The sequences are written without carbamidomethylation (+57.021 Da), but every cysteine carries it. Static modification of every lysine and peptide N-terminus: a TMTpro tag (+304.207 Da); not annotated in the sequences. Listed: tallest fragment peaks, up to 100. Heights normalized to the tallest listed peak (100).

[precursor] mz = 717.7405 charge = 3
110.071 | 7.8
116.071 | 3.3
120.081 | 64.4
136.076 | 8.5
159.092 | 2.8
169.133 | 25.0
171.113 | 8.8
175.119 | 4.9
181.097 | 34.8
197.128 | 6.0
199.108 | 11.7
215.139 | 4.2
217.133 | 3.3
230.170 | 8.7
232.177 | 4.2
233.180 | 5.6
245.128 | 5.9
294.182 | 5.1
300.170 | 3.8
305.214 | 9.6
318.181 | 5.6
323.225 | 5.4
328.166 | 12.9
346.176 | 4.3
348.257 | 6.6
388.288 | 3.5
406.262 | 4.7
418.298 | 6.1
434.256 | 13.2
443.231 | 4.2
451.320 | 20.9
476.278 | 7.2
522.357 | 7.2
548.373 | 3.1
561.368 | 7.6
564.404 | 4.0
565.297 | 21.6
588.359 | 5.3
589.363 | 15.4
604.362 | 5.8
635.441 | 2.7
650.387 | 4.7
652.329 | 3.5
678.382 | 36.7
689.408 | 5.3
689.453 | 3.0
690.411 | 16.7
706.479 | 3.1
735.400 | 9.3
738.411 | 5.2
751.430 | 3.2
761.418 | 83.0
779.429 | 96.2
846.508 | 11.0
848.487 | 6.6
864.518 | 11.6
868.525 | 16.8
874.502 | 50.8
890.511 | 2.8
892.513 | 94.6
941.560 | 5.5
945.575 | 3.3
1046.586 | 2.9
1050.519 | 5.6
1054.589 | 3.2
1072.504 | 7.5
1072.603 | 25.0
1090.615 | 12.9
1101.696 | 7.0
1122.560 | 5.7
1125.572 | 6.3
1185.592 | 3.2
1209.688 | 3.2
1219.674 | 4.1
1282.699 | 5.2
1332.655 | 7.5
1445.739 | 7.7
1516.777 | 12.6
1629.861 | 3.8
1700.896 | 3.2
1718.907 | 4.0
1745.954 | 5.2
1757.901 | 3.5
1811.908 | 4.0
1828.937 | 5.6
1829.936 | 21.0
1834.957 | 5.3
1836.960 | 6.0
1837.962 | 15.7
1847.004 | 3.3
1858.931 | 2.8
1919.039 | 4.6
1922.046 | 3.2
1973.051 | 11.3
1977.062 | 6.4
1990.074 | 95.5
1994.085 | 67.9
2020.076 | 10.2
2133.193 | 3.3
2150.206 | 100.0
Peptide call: TAMNVNDLFLAIAK + a sodium ion in place of a proton (+21.982 Da) (site open), 40%
Assigned peaks:
* 451.320 = y1
* 522.357 = y2
* 635.441 = y3
* 706.479 = y4
* 1745.954 = y13
* 406.262 = b1
* 1072.504 = b7
* 1185.592 = b8
* 1332.655 = b9
* 1445.739 = b10
* 1516.777 = b11
* 1629.861 = b12
* 1700.896 = b13
* 689.453 = y4-NH3
* 120.081 = imm(F)
* 305.214 = tag ion

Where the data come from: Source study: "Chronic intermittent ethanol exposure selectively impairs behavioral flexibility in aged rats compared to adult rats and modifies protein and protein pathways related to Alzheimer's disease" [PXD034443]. The analysed material came from Rattus norvegicus. Hippocampus homogenized in 8 M urea/HEPES by sonication, reduced with TCEP, alkylated with iodoacetamide, trypsin digested; TMTpro labelled, fractionated, phosphopeptides enriched for phospho runs; analysed on Q Exactive HF. Conditions of this sample: material: hippocampus; time: aged (70 weeks old at start); tmt mix: ethanol gavage and water gavage rats; fraction: 20. Digestion of the proteins employed trypsin. Run on Q Exactive HF.